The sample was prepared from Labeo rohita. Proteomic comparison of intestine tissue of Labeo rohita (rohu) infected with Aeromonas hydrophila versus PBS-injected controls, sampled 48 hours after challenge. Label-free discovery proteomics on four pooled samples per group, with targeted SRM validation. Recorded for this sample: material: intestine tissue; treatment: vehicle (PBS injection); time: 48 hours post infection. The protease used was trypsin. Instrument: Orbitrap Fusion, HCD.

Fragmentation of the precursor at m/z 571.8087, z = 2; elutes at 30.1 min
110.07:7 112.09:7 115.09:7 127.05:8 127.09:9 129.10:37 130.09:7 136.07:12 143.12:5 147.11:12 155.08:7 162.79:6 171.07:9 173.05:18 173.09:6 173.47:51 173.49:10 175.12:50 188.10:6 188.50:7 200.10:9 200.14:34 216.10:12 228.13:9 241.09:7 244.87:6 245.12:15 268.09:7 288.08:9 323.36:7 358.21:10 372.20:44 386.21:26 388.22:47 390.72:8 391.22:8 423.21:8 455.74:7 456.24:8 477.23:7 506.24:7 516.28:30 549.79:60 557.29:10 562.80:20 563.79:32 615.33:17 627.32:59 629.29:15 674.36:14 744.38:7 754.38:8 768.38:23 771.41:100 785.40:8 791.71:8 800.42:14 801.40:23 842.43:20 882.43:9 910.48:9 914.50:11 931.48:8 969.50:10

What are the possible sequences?
TNRPPMALSR
Confidence: secure, 99%
Next best: n/a

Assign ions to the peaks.
112.09 [immonium R-NH3], 175.12 [y1], 188.10 [a2], 216.10 [b2], 245.12 [y2-NH3], 358.21 [y3-NH3], 372.20 [b3], 386.21 [y7 2+], 455.74 [y8-NH3 2+], 562.80 [p-H2O 2+], 674.36 [y6], 754.38 [y7-NH3], 768.38 [b7], 771.41 [y7], 910.48 [y8-NH3]